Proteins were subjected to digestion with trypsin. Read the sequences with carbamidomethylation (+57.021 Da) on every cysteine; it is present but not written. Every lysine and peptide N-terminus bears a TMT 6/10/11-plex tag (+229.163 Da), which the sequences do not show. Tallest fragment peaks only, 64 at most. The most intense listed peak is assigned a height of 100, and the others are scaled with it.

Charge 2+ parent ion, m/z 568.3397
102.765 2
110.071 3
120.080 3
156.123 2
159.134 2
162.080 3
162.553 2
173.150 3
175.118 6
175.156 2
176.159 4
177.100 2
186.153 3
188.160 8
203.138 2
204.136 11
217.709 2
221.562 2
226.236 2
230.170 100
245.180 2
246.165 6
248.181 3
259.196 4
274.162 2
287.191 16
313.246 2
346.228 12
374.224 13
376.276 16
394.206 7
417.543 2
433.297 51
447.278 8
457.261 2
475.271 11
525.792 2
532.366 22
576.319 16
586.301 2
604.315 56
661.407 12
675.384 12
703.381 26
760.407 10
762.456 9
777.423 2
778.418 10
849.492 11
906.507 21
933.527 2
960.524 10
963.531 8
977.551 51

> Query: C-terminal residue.
Residue: lysine (K).

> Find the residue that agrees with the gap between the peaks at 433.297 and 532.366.
The gap is 99.069, which matches valine (V), residue mass 99.068.

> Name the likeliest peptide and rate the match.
{"GSTEVGK": 0.99}

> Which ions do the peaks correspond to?
376.276 y_1 +K
433.297 y_2 +G
532.366 y_3 +V
661.407 y_4 +E
762.456 y_5 +T
849.492 y_6 +S
287.191 b_1 +G
374.224 b_2 +S
475.271 b_3 +T
604.315 b_4 +E
703.381 b_5 +V
760.407 b_6 +G
457.261 b_3-H2O
586.301 b_4-H2O
259.196 a_1
346.228 a_2
447.278 a_3
576.319 a_4
675.384 a_5
230.170 intact tag